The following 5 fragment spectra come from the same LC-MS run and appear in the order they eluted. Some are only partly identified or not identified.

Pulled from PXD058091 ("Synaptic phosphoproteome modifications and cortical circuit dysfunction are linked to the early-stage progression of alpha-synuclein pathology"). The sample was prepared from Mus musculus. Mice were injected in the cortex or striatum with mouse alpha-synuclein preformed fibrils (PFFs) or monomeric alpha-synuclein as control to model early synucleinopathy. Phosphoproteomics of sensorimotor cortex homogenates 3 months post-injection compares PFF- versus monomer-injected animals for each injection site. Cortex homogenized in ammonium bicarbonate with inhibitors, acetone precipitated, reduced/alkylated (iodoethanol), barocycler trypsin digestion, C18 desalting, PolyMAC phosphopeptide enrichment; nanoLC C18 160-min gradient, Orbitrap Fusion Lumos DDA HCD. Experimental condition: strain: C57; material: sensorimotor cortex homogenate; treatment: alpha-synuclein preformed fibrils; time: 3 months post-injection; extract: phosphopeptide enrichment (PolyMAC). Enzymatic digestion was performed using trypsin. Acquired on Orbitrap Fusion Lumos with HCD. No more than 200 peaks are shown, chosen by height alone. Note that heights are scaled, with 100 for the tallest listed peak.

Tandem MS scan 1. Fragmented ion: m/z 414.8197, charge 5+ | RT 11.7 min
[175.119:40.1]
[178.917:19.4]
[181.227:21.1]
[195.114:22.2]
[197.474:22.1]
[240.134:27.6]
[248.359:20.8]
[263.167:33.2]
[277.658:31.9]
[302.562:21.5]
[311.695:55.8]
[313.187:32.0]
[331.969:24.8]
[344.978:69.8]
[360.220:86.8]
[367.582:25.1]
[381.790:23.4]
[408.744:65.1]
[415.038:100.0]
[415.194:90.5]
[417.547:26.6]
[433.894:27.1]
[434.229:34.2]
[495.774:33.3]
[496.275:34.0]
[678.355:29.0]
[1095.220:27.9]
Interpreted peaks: nothing assigned
Possible identities: unassigned

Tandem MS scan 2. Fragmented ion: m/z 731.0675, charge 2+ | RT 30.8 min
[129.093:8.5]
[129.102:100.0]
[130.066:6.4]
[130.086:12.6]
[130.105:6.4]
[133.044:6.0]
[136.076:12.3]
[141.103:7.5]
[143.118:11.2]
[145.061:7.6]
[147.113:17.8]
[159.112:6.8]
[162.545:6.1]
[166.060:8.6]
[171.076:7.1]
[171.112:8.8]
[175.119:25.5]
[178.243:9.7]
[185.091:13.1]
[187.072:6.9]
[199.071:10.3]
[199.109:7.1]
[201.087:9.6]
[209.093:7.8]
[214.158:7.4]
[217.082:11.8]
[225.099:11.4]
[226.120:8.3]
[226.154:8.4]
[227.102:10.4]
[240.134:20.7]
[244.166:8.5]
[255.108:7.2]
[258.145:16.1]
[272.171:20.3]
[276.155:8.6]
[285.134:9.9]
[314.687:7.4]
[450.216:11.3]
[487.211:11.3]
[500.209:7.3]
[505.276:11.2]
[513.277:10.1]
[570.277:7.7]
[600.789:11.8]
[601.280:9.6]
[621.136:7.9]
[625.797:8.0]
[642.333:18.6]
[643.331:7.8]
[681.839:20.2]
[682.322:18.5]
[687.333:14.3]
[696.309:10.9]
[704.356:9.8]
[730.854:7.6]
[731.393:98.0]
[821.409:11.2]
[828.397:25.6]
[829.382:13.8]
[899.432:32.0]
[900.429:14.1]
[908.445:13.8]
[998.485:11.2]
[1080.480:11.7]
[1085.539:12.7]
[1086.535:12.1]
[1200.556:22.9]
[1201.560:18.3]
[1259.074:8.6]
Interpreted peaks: nothing assigned
Possible identities: unassigned

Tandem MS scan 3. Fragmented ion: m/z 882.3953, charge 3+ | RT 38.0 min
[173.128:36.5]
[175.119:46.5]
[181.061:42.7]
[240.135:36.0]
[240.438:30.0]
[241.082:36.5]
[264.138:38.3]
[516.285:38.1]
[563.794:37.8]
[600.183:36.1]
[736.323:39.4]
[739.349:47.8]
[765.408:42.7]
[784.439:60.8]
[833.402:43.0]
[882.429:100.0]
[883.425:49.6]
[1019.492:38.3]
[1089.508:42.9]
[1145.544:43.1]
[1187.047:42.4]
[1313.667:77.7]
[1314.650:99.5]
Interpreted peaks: nothing assigned
Possible identities: no confident match

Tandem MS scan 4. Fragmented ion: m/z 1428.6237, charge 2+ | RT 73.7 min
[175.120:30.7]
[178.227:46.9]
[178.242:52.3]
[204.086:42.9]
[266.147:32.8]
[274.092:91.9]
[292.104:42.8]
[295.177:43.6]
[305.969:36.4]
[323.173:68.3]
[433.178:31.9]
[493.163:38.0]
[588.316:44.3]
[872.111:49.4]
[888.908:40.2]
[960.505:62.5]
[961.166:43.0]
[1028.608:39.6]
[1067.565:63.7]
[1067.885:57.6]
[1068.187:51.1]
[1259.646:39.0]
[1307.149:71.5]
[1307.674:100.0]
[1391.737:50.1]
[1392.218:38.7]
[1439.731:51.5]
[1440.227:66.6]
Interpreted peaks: nothing assigned
Possible identities: no confident match

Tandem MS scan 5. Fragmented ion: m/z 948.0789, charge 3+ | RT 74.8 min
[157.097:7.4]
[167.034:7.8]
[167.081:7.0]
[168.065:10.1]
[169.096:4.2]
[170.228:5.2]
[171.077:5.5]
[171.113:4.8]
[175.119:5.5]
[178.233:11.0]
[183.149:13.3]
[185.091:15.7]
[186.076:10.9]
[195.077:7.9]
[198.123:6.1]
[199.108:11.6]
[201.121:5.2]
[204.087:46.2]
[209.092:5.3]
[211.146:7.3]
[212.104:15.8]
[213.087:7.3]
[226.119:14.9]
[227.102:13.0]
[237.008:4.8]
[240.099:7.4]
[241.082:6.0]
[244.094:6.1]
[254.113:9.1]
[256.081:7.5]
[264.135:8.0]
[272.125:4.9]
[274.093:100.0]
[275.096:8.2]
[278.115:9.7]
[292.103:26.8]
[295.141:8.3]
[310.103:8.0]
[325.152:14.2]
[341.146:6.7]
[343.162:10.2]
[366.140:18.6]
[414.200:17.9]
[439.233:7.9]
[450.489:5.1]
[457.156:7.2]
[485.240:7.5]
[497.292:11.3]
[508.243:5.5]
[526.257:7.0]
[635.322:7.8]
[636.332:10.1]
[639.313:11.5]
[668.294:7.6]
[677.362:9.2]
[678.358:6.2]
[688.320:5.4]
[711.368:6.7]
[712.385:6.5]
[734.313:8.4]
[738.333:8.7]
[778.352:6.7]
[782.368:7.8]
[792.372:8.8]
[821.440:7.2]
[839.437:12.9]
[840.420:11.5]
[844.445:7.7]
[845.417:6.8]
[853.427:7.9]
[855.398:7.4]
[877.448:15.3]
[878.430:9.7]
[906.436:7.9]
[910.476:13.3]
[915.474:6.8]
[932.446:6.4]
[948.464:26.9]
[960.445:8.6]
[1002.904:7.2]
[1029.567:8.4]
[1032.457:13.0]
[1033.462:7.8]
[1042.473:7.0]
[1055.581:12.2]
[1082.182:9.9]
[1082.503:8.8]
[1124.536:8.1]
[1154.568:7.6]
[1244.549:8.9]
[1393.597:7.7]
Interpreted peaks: nothing assigned
Possible identities: no peptide assigned